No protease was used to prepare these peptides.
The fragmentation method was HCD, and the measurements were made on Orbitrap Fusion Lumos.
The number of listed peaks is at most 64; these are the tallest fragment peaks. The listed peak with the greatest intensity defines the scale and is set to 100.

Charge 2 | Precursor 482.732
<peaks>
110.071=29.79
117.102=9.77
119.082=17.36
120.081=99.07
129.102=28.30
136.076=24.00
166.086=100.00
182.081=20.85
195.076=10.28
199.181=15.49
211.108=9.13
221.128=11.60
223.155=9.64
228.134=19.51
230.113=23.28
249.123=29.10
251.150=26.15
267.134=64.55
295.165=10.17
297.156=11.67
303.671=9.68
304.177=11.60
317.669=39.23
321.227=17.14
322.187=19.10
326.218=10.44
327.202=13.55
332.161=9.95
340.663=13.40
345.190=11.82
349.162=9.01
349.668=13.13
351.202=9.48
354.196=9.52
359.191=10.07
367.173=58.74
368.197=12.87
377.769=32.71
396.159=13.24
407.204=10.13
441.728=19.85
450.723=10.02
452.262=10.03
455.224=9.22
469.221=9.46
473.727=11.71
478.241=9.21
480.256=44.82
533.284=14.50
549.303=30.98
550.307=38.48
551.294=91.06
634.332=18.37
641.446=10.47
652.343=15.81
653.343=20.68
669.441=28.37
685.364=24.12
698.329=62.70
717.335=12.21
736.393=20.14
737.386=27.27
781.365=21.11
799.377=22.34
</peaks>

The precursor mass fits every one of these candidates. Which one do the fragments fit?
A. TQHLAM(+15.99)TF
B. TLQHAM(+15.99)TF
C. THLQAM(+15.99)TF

TQHLAM(+15.99)TF (A). Matches among the b and y ions: 9 for A, 7 for B and 7 for C.

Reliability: 0.99
Peak identities:
immonium H: 110.071
immonium F: 120.081
y1+: 166.086
internal HL-CO: 223.155
b2+: 230.113
y2-H2O+: 249.123
internal HL: 251.150
y2+: 267.134
internal HLA: 322.187
internal LAM(+15.99): 332.161
b6-H2O++: 340.663
b3-H2O+: 349.162
b6++: 349.668
b3+: 367.173
y3-H2O+: 396.159
a4+: 452.262
internal HLAM(+15.99): 469.221
prec-H2O++: 473.727
b4+: 480.256
b5-H2O+: 533.284
b5+: 551.294
b6-CH4SO+: 634.332
b6+: 698.329
y6-H2O+: 717.335
b7-H2O+: 781.365
b7+: 799.377